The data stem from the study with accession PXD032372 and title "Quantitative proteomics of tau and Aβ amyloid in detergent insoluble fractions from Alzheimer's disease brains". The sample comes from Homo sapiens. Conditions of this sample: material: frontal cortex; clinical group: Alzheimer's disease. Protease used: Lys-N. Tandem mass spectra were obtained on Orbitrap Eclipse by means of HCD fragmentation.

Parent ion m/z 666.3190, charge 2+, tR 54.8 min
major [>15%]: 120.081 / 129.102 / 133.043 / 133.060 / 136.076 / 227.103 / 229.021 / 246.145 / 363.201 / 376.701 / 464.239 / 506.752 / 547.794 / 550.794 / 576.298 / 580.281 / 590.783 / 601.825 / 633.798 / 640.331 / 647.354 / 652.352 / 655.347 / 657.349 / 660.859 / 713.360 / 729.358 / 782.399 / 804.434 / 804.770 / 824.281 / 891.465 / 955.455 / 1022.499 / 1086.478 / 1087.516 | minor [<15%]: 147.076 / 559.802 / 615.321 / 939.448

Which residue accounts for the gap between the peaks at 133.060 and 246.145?
The gap equals 113.085 and corresponds to leucine or isoleucine (L/I), which has a residue mass of 113.084.

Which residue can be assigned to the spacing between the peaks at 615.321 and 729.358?
Gap of 114.037 observed, consistent with residue mass 114.043 for asparagine (N).

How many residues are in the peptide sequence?
It has 11 residues.

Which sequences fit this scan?
KPM[+15.9949]EINPEMLN (high)

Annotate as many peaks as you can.
y1 at 133.060 | y2 at 246.145 | b5 at 615.321 | b6 at 729.358 | b8 at 955.455 | b9-CH4SO at 1022.499

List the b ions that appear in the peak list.
b5, b6 and b8.

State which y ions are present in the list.
y1 and y2.

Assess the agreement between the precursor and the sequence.
That is an error of -2.0 ppm, since the calculated m/z is 666.3203.

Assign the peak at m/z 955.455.
m/z: 955.455 | Ion: b8 | Description: the first 8 residues (KPMEINPE), charge 1+